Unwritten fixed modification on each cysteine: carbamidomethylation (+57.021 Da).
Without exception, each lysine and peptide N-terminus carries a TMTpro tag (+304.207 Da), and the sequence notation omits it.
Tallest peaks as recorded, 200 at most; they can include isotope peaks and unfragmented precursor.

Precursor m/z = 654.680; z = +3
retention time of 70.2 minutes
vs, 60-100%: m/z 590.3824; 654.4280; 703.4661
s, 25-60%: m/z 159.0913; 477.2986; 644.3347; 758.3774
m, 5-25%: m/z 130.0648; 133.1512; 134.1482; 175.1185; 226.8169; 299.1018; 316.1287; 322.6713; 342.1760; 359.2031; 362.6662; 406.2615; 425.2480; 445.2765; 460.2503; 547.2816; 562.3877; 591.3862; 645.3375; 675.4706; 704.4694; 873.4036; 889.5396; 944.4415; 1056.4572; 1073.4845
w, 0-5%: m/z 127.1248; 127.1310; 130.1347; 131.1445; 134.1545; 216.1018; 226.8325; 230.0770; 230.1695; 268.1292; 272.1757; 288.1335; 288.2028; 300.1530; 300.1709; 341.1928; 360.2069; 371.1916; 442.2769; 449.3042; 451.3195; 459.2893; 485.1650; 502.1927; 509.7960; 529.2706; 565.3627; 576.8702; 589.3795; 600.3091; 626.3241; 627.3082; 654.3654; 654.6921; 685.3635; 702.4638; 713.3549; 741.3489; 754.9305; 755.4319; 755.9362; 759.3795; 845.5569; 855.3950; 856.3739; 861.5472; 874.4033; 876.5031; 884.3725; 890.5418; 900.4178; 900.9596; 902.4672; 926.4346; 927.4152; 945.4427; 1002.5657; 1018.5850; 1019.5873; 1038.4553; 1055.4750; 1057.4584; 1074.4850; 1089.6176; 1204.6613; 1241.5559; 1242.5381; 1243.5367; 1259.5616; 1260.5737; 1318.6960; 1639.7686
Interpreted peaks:
y1: 175.1185
y3: 359.2031
y4: 460.2503
y5: 547.2816
y6: 644.3347
y6^2: 322.6713
y7: 758.3774
y8: 873.4036
y9: 944.4415
y10: 1073.4845
y11: 1259.5616
b1: 406.2615
b2: 477.2986
b3: 590.3824
b4: 703.4661
b5: 889.5396
b6: 1018.5850
b7: 1089.6176
b8: 1204.6613
b9: 1318.6960
y3-18: 341.1928
y3-17: 342.1760
y5-18: 529.2706
y6-18: 626.3241
y6-17: 627.3082
y7-17: 741.3489
y8-18: 855.3950
y8-17: 856.3739
y9-18: 926.4346
y9-17: 927.4152
y10-18: 1055.4750
y10-17: 1056.4572
y11-18: 1241.5559
y11-17: 1242.5381
b2-18: 459.2893
a2: 449.3042
a3: 562.3877
a4: 675.4706
a5: 861.5472
int. DN: 230.0770
int. LW-28: 272.1757
int. WE-28: 288.1335
int. LW: 300.1709
int. WE: 316.1287
int. WEAD: 502.1927
imm. W: 159.0913
reporter: 127.1248
reporter: 127.1310
reporter: 130.1347
reporter: 131.1445
reporter: 133.1512
reporter: 134.1482
reporter: 134.1545
y3 13C: 360.2069
b3 13C: 591.3862
y6 13C: 645.3375
b4 13C: 704.4694
y7 13C: 759.3795
y8 13C: 874.4033
b5 13C: 890.5418
y9 13C: 945.4427
b6 13C: 1019.5873
y10-17 13C: 1057.4584
y10 13C: 1074.4850
y11-17 13C: 1243.5367
y11 13C: 1260.5737
ID: TALLWEADNPSTPSR
Confidence: confident, 99%
Calculated monoisotopic mass: 1961.0179 Da
Source protein: Acetyl-coenzyme A synthetase (acsA, Q6MNF1)
Taxon: Bdellovibrio bacteriovorus
Measured neutral mass: 1961.018 Da
Residues the ladder does not order: P13-S14

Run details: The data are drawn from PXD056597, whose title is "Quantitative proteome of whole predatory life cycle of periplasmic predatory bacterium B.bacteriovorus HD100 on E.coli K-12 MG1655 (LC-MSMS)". Species of origin: Bdellovibrio bacteriovorus HD100. The sample: strain: HD100 and K-12 MG1655; material: cell pellet; genotype: wild type; medium: Ca/HEPES buffer. Proteolysis: trypsin. Spectra were acquired on Orbitrap Fusion Lumos.